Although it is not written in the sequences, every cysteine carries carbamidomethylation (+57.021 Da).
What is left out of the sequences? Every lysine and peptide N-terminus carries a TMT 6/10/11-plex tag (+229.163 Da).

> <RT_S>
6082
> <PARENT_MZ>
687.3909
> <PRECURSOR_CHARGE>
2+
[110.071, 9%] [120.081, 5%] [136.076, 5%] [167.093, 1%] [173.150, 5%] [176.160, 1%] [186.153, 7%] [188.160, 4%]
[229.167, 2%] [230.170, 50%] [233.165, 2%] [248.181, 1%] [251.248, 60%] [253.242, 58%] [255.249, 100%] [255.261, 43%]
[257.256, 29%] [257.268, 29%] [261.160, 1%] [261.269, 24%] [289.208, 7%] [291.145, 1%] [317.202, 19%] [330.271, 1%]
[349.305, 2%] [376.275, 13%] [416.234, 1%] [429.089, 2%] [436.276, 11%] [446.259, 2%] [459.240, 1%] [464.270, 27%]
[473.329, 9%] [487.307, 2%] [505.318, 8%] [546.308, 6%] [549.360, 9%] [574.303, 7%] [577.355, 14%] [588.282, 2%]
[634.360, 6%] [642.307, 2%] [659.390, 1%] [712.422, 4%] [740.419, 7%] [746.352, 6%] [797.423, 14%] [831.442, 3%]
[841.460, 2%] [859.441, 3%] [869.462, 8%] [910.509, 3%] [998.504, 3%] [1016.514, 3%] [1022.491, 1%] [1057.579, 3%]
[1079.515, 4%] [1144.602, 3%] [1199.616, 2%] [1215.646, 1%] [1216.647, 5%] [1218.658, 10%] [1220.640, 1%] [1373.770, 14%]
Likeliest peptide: SFIYEEK, near certain
Modified residues: only the fixed ones
Chemical formula: C59[13C]8H102N10[15N]2O18
Theoretical neutral mass: 1372.7644 Da
Error: +2.1 ppm
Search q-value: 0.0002
Source protein: Eukaryotic translation initiation factor 3 subunit A (EIF3A, A0A3Q2CF84)
Position in protein: 765-771
Order taken from the database: none
Marked peaks: Imm-F (120.08), Imm-Y (136.08), whole tag (230.17), a1 (289.21), b1 (317.20), y1 (376.28), a2 (436.28), b2-H2O (446.26), b2 (464.27), y2-H2O (487.31), y2 (505.32), a3 (549.36), b3 (577.36), y3 (634.36), a4 (712.42), b4 (740.42), y4 (797.42), a5 (841.46), b5 (869.46), y5 (910.51), b6 (998.50), y6 (1057.58), p (1373.77)

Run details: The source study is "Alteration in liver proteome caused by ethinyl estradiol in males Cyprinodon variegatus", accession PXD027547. The biological source of the sample is Cyprinodon variegatus. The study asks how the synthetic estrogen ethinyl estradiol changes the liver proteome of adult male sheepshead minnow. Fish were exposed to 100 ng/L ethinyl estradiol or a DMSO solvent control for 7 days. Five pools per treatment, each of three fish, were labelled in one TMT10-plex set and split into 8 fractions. Conditions of this sample: run type: fraction series; material: liver; sex: male; TMT mix: 5 ethinyl estradiol 100 ng/L pools and 5 solvent control (DMSO) pools; time: 7 days exposure. The digest was prepared with trypsin. Mass spectrometer used: LTQ Orbitrap Elite.